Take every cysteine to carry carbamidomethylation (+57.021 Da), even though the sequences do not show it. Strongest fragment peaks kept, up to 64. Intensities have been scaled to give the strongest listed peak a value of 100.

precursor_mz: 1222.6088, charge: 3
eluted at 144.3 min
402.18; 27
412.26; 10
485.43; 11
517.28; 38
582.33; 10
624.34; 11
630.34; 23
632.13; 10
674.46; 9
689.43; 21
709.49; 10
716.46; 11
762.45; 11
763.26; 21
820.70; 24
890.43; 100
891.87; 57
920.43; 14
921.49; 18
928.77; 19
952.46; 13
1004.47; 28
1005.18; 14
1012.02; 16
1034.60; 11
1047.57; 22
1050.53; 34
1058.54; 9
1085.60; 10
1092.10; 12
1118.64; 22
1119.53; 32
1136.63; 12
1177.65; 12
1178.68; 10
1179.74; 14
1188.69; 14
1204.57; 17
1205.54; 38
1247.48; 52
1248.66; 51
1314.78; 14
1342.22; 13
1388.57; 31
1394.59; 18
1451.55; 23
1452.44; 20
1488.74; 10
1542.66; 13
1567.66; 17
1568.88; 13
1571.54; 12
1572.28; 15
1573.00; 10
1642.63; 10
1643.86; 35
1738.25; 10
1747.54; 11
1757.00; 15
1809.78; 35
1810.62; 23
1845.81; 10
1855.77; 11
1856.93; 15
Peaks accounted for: 402.18 [y3], 517.28 [y4], 630.34 [y5], 890.43 [y7], 1004.47 [y8], 1118.64 [y9], 1247.48 [y10], 1394.59 [y11], 1451.55 [y12], 1809.78 [y15], 1012.02 [y17^2+], 1047.57 [y18^2+], 624.34 [b5], 1757.00 [b15], 928.77 [b16^2+], 1050.53 [b18^2+], 1388.57 [b24^2+], 1248.66 [y10 isotope], 1452.44 [y12 isotope], 1810.62 [y15 isotope]
Hits: {"YLSFLTLKPTMYIANVNEDGFENNPYLDQVR picked at isotope +1": "30%", "YLSFLTLKPTMYIANVN[Deamidated]EDGFENNPYLDQVR": "10%", "YLSFLTLKPTMYIAN[Deamidated]VNEDGFENNPYLDQVR": "5%", "other": "55%"}

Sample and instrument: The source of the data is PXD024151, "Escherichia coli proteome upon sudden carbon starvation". The sample originates from Escherichia coli. Sample details: material: cells. The digesting enzyme was trypsin. Instrument and fragmentation method: LTQ Orbitrap Elite, CID. The fragment scans are low resolution (about ±0.5 m/z).